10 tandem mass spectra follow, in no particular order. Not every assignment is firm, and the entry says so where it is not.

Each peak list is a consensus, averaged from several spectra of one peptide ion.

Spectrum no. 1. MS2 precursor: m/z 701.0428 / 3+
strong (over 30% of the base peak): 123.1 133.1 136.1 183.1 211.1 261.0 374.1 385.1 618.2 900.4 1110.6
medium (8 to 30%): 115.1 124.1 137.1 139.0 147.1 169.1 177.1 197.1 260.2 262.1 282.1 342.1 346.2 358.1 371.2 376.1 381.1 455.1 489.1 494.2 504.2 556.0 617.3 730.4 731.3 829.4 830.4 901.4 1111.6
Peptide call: [Acetyl]-AM[Oxidation]IDEPLYPIAVLIDELK
How sure: secure, 99%
Labelled peaks:
m/z 136.1: imm Y
m/z 147.1: y1
m/z 260.2: y2
m/z 261.0: b2
m/z 346.2: a3
m/z 358.1: b6^2+
m/z 371.2: y3-H2O
m/z 374.1: b3
m/z 489.1: b4
m/z 504.2: y4
m/z 556.0: y10^2+
m/z 617.3: y5
m/z 618.2: b5
m/z 730.4: y6
m/z 731.3: y6 isotope
m/z 829.4: y7
m/z 830.4: y7 isotope
m/z 900.4: y8
m/z 901.4: y8 isotope
m/z 1110.6: y10
m/z 1111.6: y10 isotope

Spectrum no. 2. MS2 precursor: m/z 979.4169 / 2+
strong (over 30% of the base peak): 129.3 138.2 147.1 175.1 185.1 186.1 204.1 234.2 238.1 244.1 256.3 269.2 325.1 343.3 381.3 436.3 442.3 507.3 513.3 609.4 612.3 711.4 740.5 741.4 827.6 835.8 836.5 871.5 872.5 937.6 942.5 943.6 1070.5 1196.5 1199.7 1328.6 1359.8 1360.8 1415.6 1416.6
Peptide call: ESAPSASEEQAMMNNFSK
How sure: secure, 99%
Labelled peaks:
m/z 147.1: y1
m/z 234.2: y2
m/z 381.3: y3
m/z 609.4: y5
m/z 612.3: b7-H2O
m/z 740.5: y6
m/z 741.4: y6 isotope
m/z 871.5: y7
m/z 872.5: y7 isotope
m/z 942.5: y8
m/z 1070.5: y9
m/z 1199.7: y10
m/z 1328.6: y11
m/z 1415.6: y12
m/z 1416.6: y12 isotope

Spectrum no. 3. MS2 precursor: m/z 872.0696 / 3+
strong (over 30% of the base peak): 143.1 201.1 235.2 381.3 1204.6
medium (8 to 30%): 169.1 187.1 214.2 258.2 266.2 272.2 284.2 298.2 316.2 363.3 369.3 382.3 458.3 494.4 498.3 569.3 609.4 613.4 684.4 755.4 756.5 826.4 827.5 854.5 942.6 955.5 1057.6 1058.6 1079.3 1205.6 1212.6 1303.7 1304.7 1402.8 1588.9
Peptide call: AAAEDPAEAEAGEVVFDDAFDIPHK
How sure: secure, 99%
Labelled peaks:
m/z 143.1: b2
m/z 214.2: b3
m/z 266.2: y2-H2O
m/z 284.2: y2
m/z 363.3: y3-H2O
m/z 381.3: y3
m/z 382.3: y3 isotope
m/z 458.3: b5
m/z 494.4: y4
m/z 609.4: y5
m/z 755.4: b8
m/z 756.5: y6
m/z 826.4: b9
m/z 827.5: y7
m/z 942.6: y8
m/z 955.5: b10
m/z 1057.6: y9
m/z 1058.6: y9 isotope
m/z 1079.3: y20^2+
m/z 1204.6: y10
m/z 1205.6: y10 isotope
m/z 1212.6: b13
m/z 1303.7: y11
m/z 1304.7: y11 isotope
m/z 1402.8: y12
m/z 1588.9: y14

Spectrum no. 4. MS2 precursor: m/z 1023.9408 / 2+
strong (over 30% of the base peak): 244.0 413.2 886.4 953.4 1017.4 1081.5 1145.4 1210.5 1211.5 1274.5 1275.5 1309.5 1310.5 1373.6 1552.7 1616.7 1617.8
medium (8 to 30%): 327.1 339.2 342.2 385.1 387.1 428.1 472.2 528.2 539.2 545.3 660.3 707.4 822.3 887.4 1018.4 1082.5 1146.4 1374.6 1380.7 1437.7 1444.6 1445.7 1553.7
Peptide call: DTTLN[Deamidated]GAVEQMYNEM[Oxidation]ASR
How sure: uncertain, 55%
Other contenders: DTTLNGAVEQ[Deamidated]MYNEM[Oxidation]ASR - outside chance, 15%; DTTLNGAVEQMYN[Deamidated]EM[Oxidation]ASR - outside chance, 10%; DTTLN[Deamidated]GAVEQM[Oxidation]YNEMASR - outside chance, 5%
Labelled peaks (best match):
m/z 413.2: b4-H2O
m/z 528.2: b5-H2O
m/z 886.4: y7
m/z 887.4: y7 isotope
m/z 1017.4: y8
m/z 1018.4: y8 isotope
m/z 1145.4: y9
m/z 1146.4: y9 isotope
m/z 1274.5: y10
m/z 1275.5: y10 isotope
m/z 1373.6: y11
m/z 1374.6: y11 isotope
m/z 1444.6: y12
m/z 1445.7: y12 isotope
m/z 1616.7: y14
m/z 1617.8: y14 isotope

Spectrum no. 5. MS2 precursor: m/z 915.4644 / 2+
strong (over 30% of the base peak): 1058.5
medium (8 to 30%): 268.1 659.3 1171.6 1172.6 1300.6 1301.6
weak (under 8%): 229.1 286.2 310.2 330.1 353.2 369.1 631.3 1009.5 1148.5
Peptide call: DFPAVEIPVTLAC[Carbamidomethyl]AGNR
How sure: uncertain, 60%
Labelled peaks:
m/z 659.3: b6
m/z 1058.5: y10
m/z 1171.6: y11
m/z 1172.6: y11 isotope
m/z 1300.6: y12
m/z 1301.6: y12 isotope

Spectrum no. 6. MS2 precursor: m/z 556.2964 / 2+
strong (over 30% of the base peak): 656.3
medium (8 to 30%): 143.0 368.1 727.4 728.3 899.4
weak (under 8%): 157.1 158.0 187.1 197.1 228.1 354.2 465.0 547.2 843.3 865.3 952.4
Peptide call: AAAGNAPTSPVR
How sure: probable, 90%
Labelled peaks:
m/z 143.0: b2
m/z 157.1: y1-H2O
m/z 197.1: b3-NH3
m/z 354.2: y3-NH3
m/z 368.1: b5-NH3
m/z 547.2: prec-H2O^2+
m/z 656.3: y6
m/z 727.4: y7
m/z 728.3: y7 isotope
m/z 952.4: y10-NH3

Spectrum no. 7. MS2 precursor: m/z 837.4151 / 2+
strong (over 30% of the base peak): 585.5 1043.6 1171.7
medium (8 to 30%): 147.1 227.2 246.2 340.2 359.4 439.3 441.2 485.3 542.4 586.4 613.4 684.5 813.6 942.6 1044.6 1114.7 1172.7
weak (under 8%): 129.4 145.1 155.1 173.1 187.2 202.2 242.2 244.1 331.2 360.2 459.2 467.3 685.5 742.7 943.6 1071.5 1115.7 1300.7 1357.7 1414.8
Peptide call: ATSGGEGATEEVPEIVK
How sure: secure, 99%
Labelled peaks:
m/z 145.1: a2
m/z 147.1: y1
m/z 155.1: b2-H2O
m/z 173.1: b2
m/z 242.2: b3-H2O
m/z 246.2: y2
m/z 359.4: y3
m/z 485.3: b6-H2O
m/z 542.4: b7-H2O
m/z 585.5: y5
m/z 586.4: y5 isotope
m/z 613.4: b8-H2O
m/z 684.5: y6
m/z 685.5: y6 isotope
m/z 742.7: y15-H2O^2+
m/z 813.6: y7
m/z 942.6: y8
m/z 943.6: y8 isotope
m/z 1043.6: y9
m/z 1044.6: y9 isotope
m/z 1071.5: b12-H2O
m/z 1114.7: y10
m/z 1115.7: y10 isotope
m/z 1171.7: y11
m/z 1172.7: y11 isotope
m/z 1300.7: y12
m/z 1357.7: y13
m/z 1414.8: y14

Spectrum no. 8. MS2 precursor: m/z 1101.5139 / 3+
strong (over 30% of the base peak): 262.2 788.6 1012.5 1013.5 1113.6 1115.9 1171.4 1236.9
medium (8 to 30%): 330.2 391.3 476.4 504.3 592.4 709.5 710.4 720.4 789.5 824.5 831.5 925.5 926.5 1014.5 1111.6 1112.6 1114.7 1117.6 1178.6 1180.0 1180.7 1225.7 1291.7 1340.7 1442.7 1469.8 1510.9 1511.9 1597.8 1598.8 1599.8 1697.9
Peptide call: DVDMEQLLEPQNQDHPWNPLDPVSDTAAK
How sure: probable, 90%
Labelled peaks:
m/z 330.2: b3
m/z 592.4: y6
m/z 788.6: y8
m/z 789.5: y8 isotope
m/z 824.5: y15^2+
m/z 831.5: b7
m/z 926.5: b8-H2O
m/z 1113.6: y11
m/z 1114.7: y11 isotope
m/z 1115.9: y20^2+
m/z 1171.4: y21-H2O^2+
m/z 1180.0: y21^2+
m/z 1236.9: y22^2+
m/z 1510.9: y14
m/z 1511.9: y14 isotope

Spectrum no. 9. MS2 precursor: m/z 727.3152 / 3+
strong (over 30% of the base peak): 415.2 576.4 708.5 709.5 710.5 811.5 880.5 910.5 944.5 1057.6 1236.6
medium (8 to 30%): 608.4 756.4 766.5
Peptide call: AHGTAVGLPSDDDMGNSEVGHN
How sure: uncertain, 60%
Labelled peaks:
m/z 576.4: b7-H2O
m/z 756.4: y7
m/z 944.5: y9
m/z 1236.6: b13

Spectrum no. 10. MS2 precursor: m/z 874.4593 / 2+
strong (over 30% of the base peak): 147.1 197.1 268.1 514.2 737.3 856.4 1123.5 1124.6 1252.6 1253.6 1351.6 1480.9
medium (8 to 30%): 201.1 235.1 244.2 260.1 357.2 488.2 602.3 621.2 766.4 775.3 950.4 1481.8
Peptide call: APVEVEGTEVAYGSVIK
How sure: probable, 90%
Labelled peaks:
m/z 147.1: y1
m/z 260.1: y2
m/z 268.1: b3
m/z 737.3: y7
m/z 1123.5: y11
m/z 1124.6: y11 isotope
m/z 1252.6: y12
m/z 1253.6: y12 isotope
m/z 1351.6: y13
m/z 1480.9: y14
m/z 1481.8: y14 isotope

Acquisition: The biological source of the sample is Zea mays. Note that fragmentation was by HCD. Fragment masses are of low resolution, good to about 0.5 m/z.